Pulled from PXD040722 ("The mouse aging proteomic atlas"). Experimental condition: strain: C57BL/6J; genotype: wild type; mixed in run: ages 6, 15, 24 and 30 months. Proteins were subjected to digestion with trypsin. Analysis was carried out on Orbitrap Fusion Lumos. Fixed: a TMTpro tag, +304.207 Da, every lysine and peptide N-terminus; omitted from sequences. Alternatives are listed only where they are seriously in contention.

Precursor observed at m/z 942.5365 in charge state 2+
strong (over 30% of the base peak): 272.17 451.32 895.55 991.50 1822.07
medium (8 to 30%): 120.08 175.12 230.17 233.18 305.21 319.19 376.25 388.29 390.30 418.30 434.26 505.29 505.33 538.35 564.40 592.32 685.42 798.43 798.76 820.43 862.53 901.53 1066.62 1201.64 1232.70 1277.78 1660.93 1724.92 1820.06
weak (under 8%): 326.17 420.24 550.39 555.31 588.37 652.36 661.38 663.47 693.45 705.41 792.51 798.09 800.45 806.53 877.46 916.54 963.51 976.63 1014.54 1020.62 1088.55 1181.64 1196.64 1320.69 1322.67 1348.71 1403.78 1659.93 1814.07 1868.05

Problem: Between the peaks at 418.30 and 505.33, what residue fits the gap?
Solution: The peaks are 87.03 apart, matching serine (S) with residue mass 87.03.

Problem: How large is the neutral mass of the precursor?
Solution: The value is 1883.058 Da, the product of (m/z − 1.00728) and 2.

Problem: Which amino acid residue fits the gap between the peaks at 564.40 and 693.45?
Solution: A difference of 129.05 is observed; it matches glutamate (E), residue mass 129.04.

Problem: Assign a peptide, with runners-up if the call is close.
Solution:
1. ISM(+15.99)PDVDLELK, probability 99%

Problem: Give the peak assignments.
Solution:
305.21: cleaved tag
390.30: a1
418.30: b1
451.32: y1
505.33: b2
564.40: y2
588.37: b3-CH4SO
652.36: b3
685.42: b4-CH4SO
693.45: y3
800.45: b5-CH4SO
806.53: y4
963.51: b6
1014.54: b7-CH4SO
1020.62: y6
1232.70: y8